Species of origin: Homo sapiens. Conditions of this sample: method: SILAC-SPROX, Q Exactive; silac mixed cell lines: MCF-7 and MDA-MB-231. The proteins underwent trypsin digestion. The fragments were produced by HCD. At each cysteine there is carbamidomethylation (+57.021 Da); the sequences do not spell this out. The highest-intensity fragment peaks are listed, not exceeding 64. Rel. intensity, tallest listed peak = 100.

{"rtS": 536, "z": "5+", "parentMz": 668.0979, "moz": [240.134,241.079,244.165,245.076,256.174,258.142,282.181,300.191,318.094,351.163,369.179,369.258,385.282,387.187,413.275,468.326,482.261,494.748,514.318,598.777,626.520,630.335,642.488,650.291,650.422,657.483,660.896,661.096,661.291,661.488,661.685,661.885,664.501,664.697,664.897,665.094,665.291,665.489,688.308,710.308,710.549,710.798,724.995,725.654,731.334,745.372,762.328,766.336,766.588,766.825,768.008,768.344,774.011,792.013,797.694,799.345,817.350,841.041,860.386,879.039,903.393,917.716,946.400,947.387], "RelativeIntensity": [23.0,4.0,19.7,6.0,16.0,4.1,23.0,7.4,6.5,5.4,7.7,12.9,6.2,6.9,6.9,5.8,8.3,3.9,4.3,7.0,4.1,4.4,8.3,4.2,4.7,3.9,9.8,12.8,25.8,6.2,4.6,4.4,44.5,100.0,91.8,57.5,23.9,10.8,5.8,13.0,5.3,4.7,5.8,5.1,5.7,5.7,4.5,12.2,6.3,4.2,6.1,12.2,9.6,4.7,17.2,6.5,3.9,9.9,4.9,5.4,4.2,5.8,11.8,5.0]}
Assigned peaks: 240.134 b2-H2O, 244.165 y2, 258.142 b2, 318.094 internal-SDD, 369.179 b3-H2O, 387.187 b3, 482.261 b4-H2O, 494.748 y8²⁺, 630.335 y5, 664.501 prec-H2O⁵⁺, 664.697 prec-NH3⁵⁺, 664.897 prec-NH3⁵⁺ isotope, 665.094 prec-NH3⁵⁺ 2nd isotope, 665.291 prec-NH3⁵⁺ 3rd isotope, 745.372 y6, 766.825 b13²⁺, 774.011 y19³⁺, 797.694 y20³⁺, 799.345 b7-H2O, 817.350 b7, 860.386 y7, 879.039 y22³⁺, 946.400 b8
Best candidate: EKEISDDEAEEEKGEKEEEDKDDEEKPK
Conf.: 90%
Modifications: none | Formula: C135H214N34O64 | Error: -0.1 ppm | Backbone bonds with an ion: 12 of 27 | Taxon: Homo sapiens | Measured neutral mass: 3335.453 Da | Order taken from the database: E1-K2, I4-D6, E10-K13, G14-D20, E24-K26, P27-K28